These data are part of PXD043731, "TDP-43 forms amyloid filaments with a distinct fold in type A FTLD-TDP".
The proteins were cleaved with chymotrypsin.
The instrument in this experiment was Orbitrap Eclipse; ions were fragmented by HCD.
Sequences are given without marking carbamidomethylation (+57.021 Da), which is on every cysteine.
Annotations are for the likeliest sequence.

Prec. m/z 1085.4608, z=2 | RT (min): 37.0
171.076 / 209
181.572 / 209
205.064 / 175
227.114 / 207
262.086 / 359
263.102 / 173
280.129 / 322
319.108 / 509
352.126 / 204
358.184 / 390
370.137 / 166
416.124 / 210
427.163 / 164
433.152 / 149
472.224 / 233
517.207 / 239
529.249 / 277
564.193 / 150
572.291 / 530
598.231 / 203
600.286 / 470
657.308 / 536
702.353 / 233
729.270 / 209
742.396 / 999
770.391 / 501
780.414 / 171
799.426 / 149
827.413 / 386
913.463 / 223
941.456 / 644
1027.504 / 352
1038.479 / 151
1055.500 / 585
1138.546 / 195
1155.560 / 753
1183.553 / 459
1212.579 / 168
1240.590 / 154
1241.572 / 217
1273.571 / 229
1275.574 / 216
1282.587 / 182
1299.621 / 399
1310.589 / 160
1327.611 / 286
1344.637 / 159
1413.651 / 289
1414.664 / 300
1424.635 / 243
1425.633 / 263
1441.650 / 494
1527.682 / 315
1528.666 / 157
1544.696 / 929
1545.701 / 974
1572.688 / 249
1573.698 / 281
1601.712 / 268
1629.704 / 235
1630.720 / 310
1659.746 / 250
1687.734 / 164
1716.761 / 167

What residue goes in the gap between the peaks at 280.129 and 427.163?
The gap is 147.034, which matches methionine (M) with oxidation, residue mass 147.035.

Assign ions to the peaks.
280.13 -> y2 +NF | 427.16 -> y3 +M(+15.99) | 598.23 -> y6 +GGG | 729.27 -> y7 +M | 358.18 -> b3 +NSR | 472.22 -> b5 +GG | 529.25 -> b6 +G | 600.29 -> b7 +A | 657.31 -> b8 +G | 770.39 -> b9 +L | 827.41 -> b10 +G | 941.46 -> b11 +N | 1055.50 -> b12 +N | 1183.55 -> b13 +Q | 1240.59 -> b14 +G | 1327.61 -> b15 +S | 1441.65 -> b16 +N | 1572.69 -> b17 +M | 1629.70 -> b18 +G | 263.10 -> y2-NH3 | 1038.48 -> b12-NH3 | 1310.59 -> b15-NH3 | 1424.64 -> b16-NH3 | 572.29 -> a7 | 742.40 -> a9 | 913.46 -> a11 | 1027.50 -> a12 | 1155.56 -> a13 | 1212.58 -> a14 | 1299.62 -> a15 | 1413.65 -> a16 | 1544.70 -> a17 | 1601.71 -> a18 | 262.09 -> GGM(+15.99) internal | 319.11 -> GM(+15.99)N internal | 1414.66 -> a16 iso1 | 1425.63 -> b16-NH3 iso1 | 1545.70 -> a17 iso1 | 1573.70 -> b17 iso1 | 1630.72 -> b18 iso1

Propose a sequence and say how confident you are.
  NSRGGGAGLGNNQGSNMGGGM(+15.99)NF [near certain]

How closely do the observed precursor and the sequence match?
The computed m/z is 1085.4611; the error is therefore -0.3 ppm.

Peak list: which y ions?
y2, y3, y6 and y7.

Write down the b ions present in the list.
b3, b5, b6, b7, b8, b9, b10, b11, b12, b13, b14, b15, b16, b17 and b18.